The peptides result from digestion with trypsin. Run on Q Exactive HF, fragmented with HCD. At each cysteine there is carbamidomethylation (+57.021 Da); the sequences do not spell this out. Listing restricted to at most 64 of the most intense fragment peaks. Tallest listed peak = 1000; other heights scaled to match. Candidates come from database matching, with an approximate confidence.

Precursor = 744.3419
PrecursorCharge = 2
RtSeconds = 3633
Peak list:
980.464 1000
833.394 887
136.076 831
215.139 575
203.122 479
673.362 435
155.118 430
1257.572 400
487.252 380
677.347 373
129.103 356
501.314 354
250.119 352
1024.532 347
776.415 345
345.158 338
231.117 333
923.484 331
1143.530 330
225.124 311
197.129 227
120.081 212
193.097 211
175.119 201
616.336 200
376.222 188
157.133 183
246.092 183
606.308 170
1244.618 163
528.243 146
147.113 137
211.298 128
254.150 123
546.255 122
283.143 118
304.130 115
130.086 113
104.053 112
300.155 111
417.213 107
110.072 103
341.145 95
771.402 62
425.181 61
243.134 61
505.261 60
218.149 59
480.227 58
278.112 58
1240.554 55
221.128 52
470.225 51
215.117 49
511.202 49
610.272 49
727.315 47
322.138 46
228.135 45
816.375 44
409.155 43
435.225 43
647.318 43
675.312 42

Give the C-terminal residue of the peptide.
Arginine, R.

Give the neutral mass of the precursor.
By the relation M = (m/z − 1.00728) × 2, M is 1486.669 Da.

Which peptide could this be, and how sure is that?
1) VMNYFCGDVQVR: 99%

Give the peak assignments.
104.053: imm. M | 120.081: imm. F | 136.076: imm. Y | 175.119: y1+ | 203.122: a2+ | 228.135: internal-VQ | 231.117: b2+ | 246.092: internal-MN | 250.119: internal-NY-CO | 278.112: internal-NY | 345.158: b3+ | 409.155: internal-MNY | 425.181: internal-NYF | 501.314: y4+ | 616.336: y5+ | 673.362: y6+ | 816.375: y7-NH3+ | 833.394: y7+ | 980.464: y8+ | 1143.530: y9+ | 1240.554: y10-NH3+ | 1257.572: y10+
Another precursor seems to contribute: ELGYTFVATEGTAK/2 at m/z 743.88, with 147.113: y1+ | 218.149: y2+ | 243.134: b2+ | 300.155: b3+ | 376.222: y4+ | 505.261: y5+ | 606.308: y6+ | 677.347: y7+ | 776.415: y8+ | 923.484: y9+ | 1024.532: y10+ | 1244.618: y12+